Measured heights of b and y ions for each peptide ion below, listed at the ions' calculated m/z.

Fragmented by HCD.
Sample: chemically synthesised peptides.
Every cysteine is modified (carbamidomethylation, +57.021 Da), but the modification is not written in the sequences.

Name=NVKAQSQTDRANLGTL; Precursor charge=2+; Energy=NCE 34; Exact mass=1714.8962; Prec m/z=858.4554
MZ | INTENSITY | ion
----- | ----- | -----
132.102 | 5 | y1
214.119 | 34 | b2
233.150 | 10 | y2
342.214 | 8 | b3
413.251 | 43 | b4
541.309 | 8 | b5
600.310 | 2 | b11++
628.341 | 4 | b6
657.331 | 13 | b12++
713.873 | 4 | b13++
742.384 | 4 | b14++
744.436 | 31 | y7
751.900 | 35 | y14++
792.908 | 5 | b15++
801.434 | 2 | y15++
859.463 | 8 | y8
960.511 | 20 | y9
1088.569 | 19 | y10
1128.576 | 3 | b10
1175.601 | 63 | y11
1303.660 | 53 | y12
1313.656 | 5 | b12
1374.697 | 100 | y13
1502.792 | 25 | y14

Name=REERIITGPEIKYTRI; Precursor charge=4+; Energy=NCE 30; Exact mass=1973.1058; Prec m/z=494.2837
MZ | INTENSITY | ion
----- | ----- | -----
132.102 | 4 | y1
276.661 | 2 | y4++
286.151 | 3 | b2
340.708 | 12 | y5++
389.251 | 6 | y3
397.250 | 18 | y6++
415.194 | 1 | b3
478.270 | 20 | b8++
526.796 | 3 | b9++
529.295 | 3 | b13+++
552.314 | 45 | y4
563.661 | 3 | y14+++
589.332 | 3 | y10++
591.317 | 100 | b10++
645.874 | 1 | y11++
647.859 | 21 | b11++
680.409 | 14 | y5
711.907 | 3 | b12++
793.493 | 2 | y6

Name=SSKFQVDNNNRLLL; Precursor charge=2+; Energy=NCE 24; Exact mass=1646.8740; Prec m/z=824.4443
MZ | INTENSITY | ion
----- | ----- | -----
245.186 | 2 | y2
303.166 | 11 | b3
450.235 | 17 | b4
514.371 | 2 | y4
578.293 | 12 | b5
628.414 | 4 | y5
645.813 | 12 | b11++
673.365 | 1 | y11++
677.362 | 18 | b6
702.355 | 29 | b12++
737.412 | 24 | y12++
742.457 | 4 | y6
758.897 | 100 | b13++
780.928 | 4 | y13++
792.389 | 17 | b7
856.500 | 22 | y7
906.432 | 2 | b8
971.527 | 29 | y8
1020.474 | 1 | b9
1070.595 | 21 | y9
1134.517 | 1 | b10
1198.654 | 21 | y10
1290.619 | 1 | b11
1345.722 | 22 | y11

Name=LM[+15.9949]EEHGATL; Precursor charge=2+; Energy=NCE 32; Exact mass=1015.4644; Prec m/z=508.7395
MZ | INTENSITY | ion
----- | ----- | -----
132.102 | 64 | y1
233.150 | 100 | y2
261.127 | 40 | b2
328.639 | 22 | b5++
357.150 | 60 | b6++
390.169 | 6 | b3
392.668 | 37 | b7++
443.192 | 22 | b8++
498.267 | 38 | y5
519.212 | 7 | b4
627.310 | 14 | y6
656.271 | 15 | b5
713.292 | 24 | b6
756.352 | 81 | y7
784.329 | 60 | b7
885.377 | 39 | b8
903.388 | 69 | y8

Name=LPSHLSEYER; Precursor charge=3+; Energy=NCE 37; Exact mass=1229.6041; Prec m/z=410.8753
MZ | INTENSITY | ion
----- | ----- | -----
175.119 | 43 | y1
211.144 | 1 | b2
218.121 | 1 | b4++
435.235 | 4 | b4
467.225 | 51 | y3
510.741 | 6 | y8++
596.267 | 17 | y4
683.299 | 100 | y5
796.384 | 86 | y6
933.442 | 11 | y7
1020.474 | 11 | y8

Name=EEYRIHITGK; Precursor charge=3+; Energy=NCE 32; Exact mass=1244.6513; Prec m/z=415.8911
MZ | INTENSITY | ion
----- | ----- | -----
147.113 | 72 | y1
204.134 | 74 | y2
209.637 | 2 | y4++
259.092 | 4 | b2
278.166 | 13 | y5++
305.182 | 100 | y3
334.708 | 3 | y6++
412.759 | 7 | y7++
414.704 | 13 | b6++
418.266 | 49 | y4
494.290 | 31 | y8++
521.769 | 2 | b8++
550.280 | 12 | b9++
555.325 | 10 | y5
558.812 | 12 | y9++
578.257 | 18 | b4
668.409 | 2 | y6
691.341 | 12 | b5
828.400 | 17 | b6